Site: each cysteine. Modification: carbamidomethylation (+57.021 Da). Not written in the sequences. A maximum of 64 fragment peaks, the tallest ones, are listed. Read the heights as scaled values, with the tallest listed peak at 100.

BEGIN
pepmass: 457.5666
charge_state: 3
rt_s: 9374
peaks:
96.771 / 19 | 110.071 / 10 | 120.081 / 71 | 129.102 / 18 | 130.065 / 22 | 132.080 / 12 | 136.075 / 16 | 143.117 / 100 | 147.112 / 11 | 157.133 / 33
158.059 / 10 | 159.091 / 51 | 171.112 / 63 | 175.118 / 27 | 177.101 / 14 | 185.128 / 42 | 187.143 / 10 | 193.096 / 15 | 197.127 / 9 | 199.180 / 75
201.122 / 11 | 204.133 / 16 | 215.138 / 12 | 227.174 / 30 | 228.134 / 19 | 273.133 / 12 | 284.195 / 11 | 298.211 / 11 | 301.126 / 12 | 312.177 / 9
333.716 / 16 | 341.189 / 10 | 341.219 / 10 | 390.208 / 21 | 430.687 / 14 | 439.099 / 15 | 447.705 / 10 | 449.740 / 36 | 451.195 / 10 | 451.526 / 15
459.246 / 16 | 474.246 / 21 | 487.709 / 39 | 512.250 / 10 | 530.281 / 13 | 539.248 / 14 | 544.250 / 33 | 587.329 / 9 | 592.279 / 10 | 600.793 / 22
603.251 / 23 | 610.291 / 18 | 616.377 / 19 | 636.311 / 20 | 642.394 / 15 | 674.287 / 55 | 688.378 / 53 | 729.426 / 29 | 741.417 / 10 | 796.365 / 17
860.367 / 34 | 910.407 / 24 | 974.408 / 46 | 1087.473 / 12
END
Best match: VALLNWAM[Oxidation]DHGK
Confidence in the match: 0.99
Mods: oxidation on M8
Calculated mass: 1369.6813 Da
Mass error: -2.4 ppm
Explained intensity: 45%
Bond coverage: 10 of 11
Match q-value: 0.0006
Residues whose order the peaks leave open: M8-D9
Labelled peaks: H immonium at 110.071; y1-H2O at 129.102; a2 at 143.117; y1 at 147.112; W immonium at 159.091; b2 at 171.112; y2 at 204.133; b3 at 284.195; ALL internal at 298.211; y3 at 341.189; LLN internal at 341.219; y7 2+ at 430.687; y8 2+ at 487.709; y9-CH4SO 2+ at 512.250; y9 2+ at 544.250; y10-NH3 2+ at 592.279; y10 2+ at 600.793; y5 at 603.251; y6-CH4SO at 610.291; y11 2+ at 636.311; y6 at 674.287; y7-CH4SO at 796.365; y7 at 860.367; y8-CH4SO at 910.407; y8 at 974.408

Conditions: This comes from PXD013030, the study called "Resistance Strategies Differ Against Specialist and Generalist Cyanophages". Conditions of this sample: organism: Synechococcus; treatment: cyanophage infection. Protease: trypsin. The fragmentation method was HCD, and the measurements were made on Q Exactive.